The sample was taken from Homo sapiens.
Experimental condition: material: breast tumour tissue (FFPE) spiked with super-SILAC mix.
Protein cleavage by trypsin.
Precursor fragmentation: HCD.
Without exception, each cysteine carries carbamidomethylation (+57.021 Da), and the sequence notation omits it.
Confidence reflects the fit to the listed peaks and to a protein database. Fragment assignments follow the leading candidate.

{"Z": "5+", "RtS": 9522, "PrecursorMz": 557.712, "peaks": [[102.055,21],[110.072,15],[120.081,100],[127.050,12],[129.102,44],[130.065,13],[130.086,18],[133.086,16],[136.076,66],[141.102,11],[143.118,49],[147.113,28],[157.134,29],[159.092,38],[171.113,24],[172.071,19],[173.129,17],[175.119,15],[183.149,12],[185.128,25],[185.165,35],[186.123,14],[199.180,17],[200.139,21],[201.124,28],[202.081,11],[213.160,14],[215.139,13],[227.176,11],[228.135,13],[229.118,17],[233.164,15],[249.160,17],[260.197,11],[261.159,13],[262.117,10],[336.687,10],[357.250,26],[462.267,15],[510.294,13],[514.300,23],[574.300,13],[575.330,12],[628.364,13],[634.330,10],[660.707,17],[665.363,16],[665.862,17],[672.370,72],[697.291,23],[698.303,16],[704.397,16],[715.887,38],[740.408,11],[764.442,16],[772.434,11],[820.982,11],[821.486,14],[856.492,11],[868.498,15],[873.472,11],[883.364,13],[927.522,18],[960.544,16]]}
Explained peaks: {"imm(E)": 102.055, "imm(F)": 120.081, "y_1-H2O": 129.102, "y_1-NH3": 130.086, "imm(Y)": 136.076, "a_2": 143.118, "y_1": 147.113, "b_2": 171.113, "y_2": 260.197, "y_3": 357.250, "b_6": 628.364, "y_11++": 665.363, "y_11++ 13C": 665.862, "y_12++": 715.887, "y_13++": 772.434, "b_8": 856.492, "y_7": 868.498, "b_9": 927.522}
Best candidate: AVEKLSVEALNSLTGEFKGKYYPLK
Probability: 0.90
Modified residues: none | Calculated mass: 2783.5109 Da | Matched intensity: 39% | From protein: Creatine kinase M-type (CKM, P06732) | Species: Homo sapiens | Precursor neutral mass: 2783.524 Da